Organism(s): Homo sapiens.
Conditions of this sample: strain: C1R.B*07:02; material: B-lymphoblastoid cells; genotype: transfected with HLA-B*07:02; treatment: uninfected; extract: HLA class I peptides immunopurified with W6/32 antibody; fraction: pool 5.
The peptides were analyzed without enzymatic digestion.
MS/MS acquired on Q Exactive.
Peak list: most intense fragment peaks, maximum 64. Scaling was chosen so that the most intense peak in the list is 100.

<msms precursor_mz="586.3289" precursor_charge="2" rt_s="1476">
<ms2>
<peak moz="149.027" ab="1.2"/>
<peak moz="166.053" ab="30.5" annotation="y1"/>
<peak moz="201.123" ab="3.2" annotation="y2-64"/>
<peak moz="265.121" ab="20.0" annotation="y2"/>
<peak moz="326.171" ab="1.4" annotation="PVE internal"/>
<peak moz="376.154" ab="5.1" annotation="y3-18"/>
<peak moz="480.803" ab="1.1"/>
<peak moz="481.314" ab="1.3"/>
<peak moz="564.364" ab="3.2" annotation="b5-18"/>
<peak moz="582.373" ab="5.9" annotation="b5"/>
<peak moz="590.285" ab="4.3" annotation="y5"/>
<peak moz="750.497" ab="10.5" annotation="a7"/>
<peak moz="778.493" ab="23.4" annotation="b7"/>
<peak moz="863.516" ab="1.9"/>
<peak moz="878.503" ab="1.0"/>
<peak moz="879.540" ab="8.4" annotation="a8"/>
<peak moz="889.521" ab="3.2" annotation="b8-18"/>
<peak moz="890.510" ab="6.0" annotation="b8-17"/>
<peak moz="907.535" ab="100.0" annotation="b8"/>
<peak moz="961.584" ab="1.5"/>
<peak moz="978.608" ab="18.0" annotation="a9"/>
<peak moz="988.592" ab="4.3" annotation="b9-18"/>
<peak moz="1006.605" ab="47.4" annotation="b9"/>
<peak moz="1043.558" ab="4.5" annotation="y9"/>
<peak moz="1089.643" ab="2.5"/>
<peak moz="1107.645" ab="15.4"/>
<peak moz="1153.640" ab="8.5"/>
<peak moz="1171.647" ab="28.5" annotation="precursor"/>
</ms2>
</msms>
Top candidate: KPRVTPVEVM(ox)
Match probability: 0.99
Calculated mass: 1170.6431 Da
Share of listed intensity explained: 91%
Measured neutral mass: 1170.643 Da